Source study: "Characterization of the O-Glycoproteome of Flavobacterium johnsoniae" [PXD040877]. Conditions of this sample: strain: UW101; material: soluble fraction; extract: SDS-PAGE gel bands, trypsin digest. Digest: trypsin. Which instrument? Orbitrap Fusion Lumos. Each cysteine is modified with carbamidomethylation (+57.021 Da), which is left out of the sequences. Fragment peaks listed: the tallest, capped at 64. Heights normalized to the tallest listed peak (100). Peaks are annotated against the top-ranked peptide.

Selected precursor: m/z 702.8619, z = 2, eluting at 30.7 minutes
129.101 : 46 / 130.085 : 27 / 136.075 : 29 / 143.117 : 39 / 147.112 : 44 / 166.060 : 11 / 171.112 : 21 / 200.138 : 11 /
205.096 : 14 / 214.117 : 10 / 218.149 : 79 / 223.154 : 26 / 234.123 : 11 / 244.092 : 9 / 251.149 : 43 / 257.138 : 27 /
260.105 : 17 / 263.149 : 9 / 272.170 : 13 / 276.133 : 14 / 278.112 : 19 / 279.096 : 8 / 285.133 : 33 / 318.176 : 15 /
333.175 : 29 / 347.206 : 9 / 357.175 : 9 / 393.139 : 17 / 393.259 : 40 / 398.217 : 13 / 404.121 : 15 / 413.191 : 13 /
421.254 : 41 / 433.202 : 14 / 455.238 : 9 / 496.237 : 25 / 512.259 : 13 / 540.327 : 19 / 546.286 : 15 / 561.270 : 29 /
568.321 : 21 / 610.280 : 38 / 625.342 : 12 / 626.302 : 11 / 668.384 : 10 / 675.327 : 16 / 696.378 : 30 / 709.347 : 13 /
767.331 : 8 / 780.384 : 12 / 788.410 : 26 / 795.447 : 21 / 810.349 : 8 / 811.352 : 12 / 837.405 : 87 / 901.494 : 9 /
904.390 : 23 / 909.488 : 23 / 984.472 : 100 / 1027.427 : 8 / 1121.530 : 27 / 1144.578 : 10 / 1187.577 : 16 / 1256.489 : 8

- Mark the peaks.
  129.10 (y1-H2O) | 130.09 (y1-NH3) | 136.08 (Y immonium) | 143.12 (a2) | 147.11 (y1) | 171.11 (b2) | 200.14 (y2-H2O) | 205.10 (internal FG) | 214.12 (internal VN) | 218.15 (y2) | 223.15 (internal LH-CO) | 251.15 (internal LH) | 257.14 (internal HF-CO) | 276.13 (internal FGA) | 278.11 (internal NY) | 279.10 (internal YD) | 285.13 (internal HF) | 333.18 (y3) | 393.14 (internal NYD) | 393.26 (a4) | 398.22 (internal LHF) | 413.19 (internal HFGA) | 421.25 (b4) | 455.24 (internal LHFG) | 496.24 (y4) | 540.33 (a5) | 561.27 (y10 2+) | 568.32 (b5) | 610.28 (y5) | 625.34 (b6) | 668.38 (a7) | 696.38 (b7) | 709.35 (y6) | 780.38 (y7) | 795.45 (b8) | 837.41 (y8) | 909.49 (b9) | 984.47 (y9) | 1121.53 (y10) | 1187.58 (b11)

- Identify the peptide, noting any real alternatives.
  GILHFGAVNYDAK
ID confidence: almost certain

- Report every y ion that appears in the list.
  y1, y2, y3, y4, y5, y6, y7, y8, y9 and y10.